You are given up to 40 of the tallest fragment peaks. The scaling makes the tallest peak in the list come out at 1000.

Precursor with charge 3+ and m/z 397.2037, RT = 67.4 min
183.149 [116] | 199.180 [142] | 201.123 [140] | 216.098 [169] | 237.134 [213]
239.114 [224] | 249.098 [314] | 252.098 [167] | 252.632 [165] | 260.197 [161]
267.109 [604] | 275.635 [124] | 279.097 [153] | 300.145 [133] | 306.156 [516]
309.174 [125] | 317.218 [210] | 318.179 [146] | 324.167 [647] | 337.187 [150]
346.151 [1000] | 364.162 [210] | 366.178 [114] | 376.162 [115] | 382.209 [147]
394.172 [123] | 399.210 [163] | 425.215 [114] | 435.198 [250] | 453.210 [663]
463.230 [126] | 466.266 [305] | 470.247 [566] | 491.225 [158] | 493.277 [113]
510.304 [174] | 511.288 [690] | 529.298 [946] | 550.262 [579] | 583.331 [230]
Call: SQYDLIASHR
Certainty: 0.90
PTMs: none | Elemental formula: C51H80N16O17 | Calculated monoisotopic mass: 1188.5887 Da | Mass error: +0.4 ppm | Share of listed intensity explained: 10% | Bond coverage: 4 of 9 | Protein's organism: Chlorobaculum tepidum
Peak assignments:
216.098,b(2)
399.210,y(3)
470.247,y(4)
583.331,y(5)

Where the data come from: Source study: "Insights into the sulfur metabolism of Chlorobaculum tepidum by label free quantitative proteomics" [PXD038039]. The sample was obtained from Chlorobaculum tepidum TLS. Conditions of this sample: material: whole cell lysate; time: 40 hours post incubation. Protease for the digest: trypsin. Which fragmentation method? HCD.